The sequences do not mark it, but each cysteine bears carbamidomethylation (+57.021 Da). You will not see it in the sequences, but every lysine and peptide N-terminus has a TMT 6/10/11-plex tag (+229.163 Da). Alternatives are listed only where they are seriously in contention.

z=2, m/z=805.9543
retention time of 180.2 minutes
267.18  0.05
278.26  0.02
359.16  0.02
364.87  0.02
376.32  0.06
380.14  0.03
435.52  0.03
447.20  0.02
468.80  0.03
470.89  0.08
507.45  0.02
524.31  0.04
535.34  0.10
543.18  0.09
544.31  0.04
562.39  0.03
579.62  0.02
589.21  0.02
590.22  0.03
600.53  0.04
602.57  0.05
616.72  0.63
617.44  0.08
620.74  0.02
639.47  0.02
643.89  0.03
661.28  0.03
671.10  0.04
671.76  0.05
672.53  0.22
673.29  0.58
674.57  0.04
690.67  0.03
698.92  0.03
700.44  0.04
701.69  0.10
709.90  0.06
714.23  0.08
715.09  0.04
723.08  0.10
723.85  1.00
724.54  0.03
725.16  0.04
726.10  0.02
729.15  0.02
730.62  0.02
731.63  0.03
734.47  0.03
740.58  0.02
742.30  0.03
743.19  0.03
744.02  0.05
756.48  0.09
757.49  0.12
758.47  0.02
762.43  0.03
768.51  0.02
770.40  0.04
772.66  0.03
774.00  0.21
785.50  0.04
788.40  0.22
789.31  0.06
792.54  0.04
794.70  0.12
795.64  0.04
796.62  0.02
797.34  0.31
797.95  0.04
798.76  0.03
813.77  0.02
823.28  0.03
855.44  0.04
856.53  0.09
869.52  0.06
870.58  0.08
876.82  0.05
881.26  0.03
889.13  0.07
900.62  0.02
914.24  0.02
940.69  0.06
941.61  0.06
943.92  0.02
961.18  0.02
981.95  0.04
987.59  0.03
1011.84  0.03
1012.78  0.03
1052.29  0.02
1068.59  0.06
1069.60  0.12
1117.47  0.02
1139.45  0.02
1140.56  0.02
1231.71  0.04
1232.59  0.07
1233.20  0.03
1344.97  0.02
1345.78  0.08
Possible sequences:
1) ELQGVLAQYLTF [fairly confident]
Calculated monoisotopic mass: 1609.8918 Da | Explained intensity: 13% | Species: Paratrimastix pyriformis | Specificity: one end was not made by the enzyme | Residues the ladder does not order: L2-V5, T11-F12
Identified fragments: 267.18 -> y2, 359.16 -> b1, 380.14 -> y3, 543.18 -> y4, 639.47 -> b4-H2O, 742.30 -> y6, 756.48 -> b5, 797.34 -> p-H2O²⁺, 855.44 -> y7, 869.52 -> b6, 940.69 -> b7, 1068.59 -> b8, 1231.71 -> b9

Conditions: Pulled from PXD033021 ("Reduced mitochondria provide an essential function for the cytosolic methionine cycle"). The sample material stems from Paratrimastix pyriformis. Sample details: material: cells; tmt channels: differential centrifugation subcellular fractions (LOPIT). The proteins had been digested by trypsin. Run on Orbitrap Fusion, fragmented with CID. Expect fragment mass errors of up to 0.5 m/z.